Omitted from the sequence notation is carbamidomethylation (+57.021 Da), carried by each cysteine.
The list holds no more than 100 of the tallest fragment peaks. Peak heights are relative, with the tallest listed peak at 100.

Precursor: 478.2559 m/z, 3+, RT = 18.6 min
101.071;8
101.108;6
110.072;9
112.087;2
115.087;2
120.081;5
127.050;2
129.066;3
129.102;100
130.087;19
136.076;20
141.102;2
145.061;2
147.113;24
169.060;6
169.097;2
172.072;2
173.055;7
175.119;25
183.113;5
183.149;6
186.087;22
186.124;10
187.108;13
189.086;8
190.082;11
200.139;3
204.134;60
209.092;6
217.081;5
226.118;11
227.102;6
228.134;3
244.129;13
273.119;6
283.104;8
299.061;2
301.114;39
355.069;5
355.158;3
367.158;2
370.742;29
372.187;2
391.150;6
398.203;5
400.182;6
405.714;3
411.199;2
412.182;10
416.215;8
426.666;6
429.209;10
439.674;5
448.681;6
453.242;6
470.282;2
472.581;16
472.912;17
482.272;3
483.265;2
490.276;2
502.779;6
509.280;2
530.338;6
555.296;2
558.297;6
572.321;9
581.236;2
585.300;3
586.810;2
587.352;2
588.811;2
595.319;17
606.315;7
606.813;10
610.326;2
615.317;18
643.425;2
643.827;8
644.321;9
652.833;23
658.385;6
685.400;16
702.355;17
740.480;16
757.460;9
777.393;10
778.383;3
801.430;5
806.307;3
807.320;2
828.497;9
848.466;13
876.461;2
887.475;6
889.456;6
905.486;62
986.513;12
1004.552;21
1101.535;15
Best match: KDGQVGYLRPDGK, very high, 99%
Molecular formula: C62H101N19O20
Monoisotopic mass: 1431.7470 Da
Share of listed intensity explained: 68%
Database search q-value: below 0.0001
Protein: S-adenosylmethionine synthase (metK, Q0RF87)
Location: 165-177
Organism: Frankia alni
Measured neutral mass: 1431.746 Da
Order taken from the database: G3-Q4, P10-D11
Fragment annotation:
- y1, 147.113
- y2, 204.134
- y4, 416.215
- y5, 572.321
- y6, 685.400
- y7, 848.466
- y8, 905.486
- y8++, 453.242
- y9, 1004.552
- y9++, 502.779
- y11++, 595.319
- y12++, 652.833
- b2, 244.129
- b4, 429.209
- b6, 585.300
- b9++, 509.280
- b11++, 615.317
- b12++, 643.827
- y1-H2O, 129.102
- y1-NH3, 130.087
- y2-H2O, 186.124
- y2-NH3, 187.108
- y4-H2O, 398.203
- y8-H2O, 887.475
- y10-NH3++, 558.297
- y11-NH3++, 586.810
- y12-NH3++, 644.321
- b2-H2O, 226.118
- b2-NH3, 227.102
- b4-H2O, 411.199
- b4-NH3, 412.182
- b11-H2O++, 606.315
- a1, 101.108
- prec-NH3+++, 472.581
- internal DG-CO, 145.061
- internal DG, 173.055
- internal GQ, 186.087
- internal QV-CO, 200.139
- internal QV, 228.134
- internal DGQ, 301.114
- internal DGQV, 400.182
- internal LRPD, 482.272
- internal GYLR, 490.276
- Q immonium, 101.071
- R-NH3 immonium, 112.087
- Y immonium, 136.076
- prec-NH3+++ isotope, 472.912
- b11-H2O++ isotope, 606.813

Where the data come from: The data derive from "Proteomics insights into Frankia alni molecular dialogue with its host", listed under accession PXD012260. Sample from Frankia alni ACN14a. Conditions of this sample: strain: ACN14a. The sample was digested using trypsin. Mass spectrometer: Q Exactive.